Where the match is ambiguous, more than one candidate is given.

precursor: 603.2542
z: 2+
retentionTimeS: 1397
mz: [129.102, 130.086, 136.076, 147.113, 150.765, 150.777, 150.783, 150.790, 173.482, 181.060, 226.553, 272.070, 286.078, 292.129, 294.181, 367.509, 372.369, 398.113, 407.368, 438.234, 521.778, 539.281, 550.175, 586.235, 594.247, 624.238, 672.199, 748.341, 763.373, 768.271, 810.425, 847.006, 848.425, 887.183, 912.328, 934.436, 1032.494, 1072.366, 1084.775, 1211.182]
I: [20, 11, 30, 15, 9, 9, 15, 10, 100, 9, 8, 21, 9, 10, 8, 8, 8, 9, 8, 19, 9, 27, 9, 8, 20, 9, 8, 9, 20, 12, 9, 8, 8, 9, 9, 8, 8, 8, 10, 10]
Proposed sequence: (-17.03)-QC(+57.02)GNSHTGSFK, 0.99
Precursor mass error: +0.6 ppm
Intensity explained: 36%
Bond coverage: 6 of 10
Organism: Chlamydomonas reinhardtii
Measured neutral mass: 1204.494 Da
Order not fixed by the main ion series: Q1-C2, G3-N4, S5-H6, G8-S9
Fragment ions:
| m/z | ion |
|---|---|
| 539.281 | y5 |
| 272.070 | b2 |
| 129.102 | y1-H2O |
| 594.247 | p-H2O 2+ |
| 763.373 | y7 |
| 438.234 | y4 |
| 147.113 | y1 |
| 768.271 | b7 |
| 130.086 | y1-NH3 |
| 292.129 | internal GSF |
| 912.328 | b9 |
| 294.181 | y2 |
| 934.436 | y9 |

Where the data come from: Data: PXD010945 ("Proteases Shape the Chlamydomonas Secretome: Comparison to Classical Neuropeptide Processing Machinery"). In terms of species, the sample is from Chlamydomonas reinhardtii. Protease used: trypsin. These are HCD spectra acquired on Orbitrap Fusion.